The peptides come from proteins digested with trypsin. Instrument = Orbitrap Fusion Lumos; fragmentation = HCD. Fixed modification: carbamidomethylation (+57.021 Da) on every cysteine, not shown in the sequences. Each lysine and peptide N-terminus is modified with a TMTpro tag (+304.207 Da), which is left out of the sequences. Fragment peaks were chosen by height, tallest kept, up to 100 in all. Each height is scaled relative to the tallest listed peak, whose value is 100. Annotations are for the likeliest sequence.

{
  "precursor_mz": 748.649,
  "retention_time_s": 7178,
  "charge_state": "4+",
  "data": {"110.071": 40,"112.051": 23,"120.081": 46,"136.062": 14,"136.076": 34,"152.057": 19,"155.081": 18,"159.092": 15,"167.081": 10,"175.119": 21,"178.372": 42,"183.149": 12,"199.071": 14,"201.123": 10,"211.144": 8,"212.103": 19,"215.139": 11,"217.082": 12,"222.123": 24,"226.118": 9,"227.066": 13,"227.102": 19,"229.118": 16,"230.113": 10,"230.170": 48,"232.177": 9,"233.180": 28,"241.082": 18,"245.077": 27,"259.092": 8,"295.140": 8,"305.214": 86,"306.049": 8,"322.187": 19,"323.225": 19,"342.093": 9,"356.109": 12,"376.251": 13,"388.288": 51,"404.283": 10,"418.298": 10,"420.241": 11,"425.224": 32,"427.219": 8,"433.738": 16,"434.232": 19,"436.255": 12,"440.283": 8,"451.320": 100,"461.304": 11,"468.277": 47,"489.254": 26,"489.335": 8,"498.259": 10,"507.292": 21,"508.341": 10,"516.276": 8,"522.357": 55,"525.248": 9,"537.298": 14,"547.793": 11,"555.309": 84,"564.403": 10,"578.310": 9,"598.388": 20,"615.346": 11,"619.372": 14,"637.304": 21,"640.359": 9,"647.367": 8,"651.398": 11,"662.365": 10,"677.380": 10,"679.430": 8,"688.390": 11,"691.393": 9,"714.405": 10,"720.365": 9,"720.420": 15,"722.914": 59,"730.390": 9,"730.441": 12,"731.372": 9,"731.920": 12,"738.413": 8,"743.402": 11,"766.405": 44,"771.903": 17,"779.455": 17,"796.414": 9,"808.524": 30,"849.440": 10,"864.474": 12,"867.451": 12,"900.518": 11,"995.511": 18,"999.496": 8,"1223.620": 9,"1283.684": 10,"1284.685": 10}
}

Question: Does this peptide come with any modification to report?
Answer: Yes. To be listed: phosphorylation on S16.

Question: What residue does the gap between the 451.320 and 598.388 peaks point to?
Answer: The match is phenylalanine (F): gap 147.068, residue mass 147.068.

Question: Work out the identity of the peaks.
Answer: {"451.320": "y1 +K", "598.388": "y2 +F", "808.524": "y4 +PI", "771.903": "y10^2", "468.277": "b1 +Y", "555.309": "b2 +S", "766.405": "b4 +PN", "867.451": "b5 +T", "995.511": "b6 +Q", "1223.620": "b8 +VE", "722.914": "y10-H3PO4^2", "779.455": "y11-H3PO4^2", "900.518": "y13-H3PO4^2", "537.298": "b2-H2O", "849.440": "b5-H2O", "440.283": "a1", "738.413": "a4", "120.081": "F immonium", "136.076": "Y immonium", "305.214": "tag ion"}

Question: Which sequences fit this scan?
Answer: YSPNTQVEILPQGRES[+79.9663]PIFK (99%)

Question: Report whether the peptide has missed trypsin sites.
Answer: n = 1; after R14.

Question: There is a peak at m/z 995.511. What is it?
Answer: The m/z 995.511 peak is b6, meaning the first 6 residues (YSPNTQ), charge 1+.

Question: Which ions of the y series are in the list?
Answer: y1, y2, y4 and y10.

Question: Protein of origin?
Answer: Macrophage-capping protein (Capg, P24452), residues 326 to 345.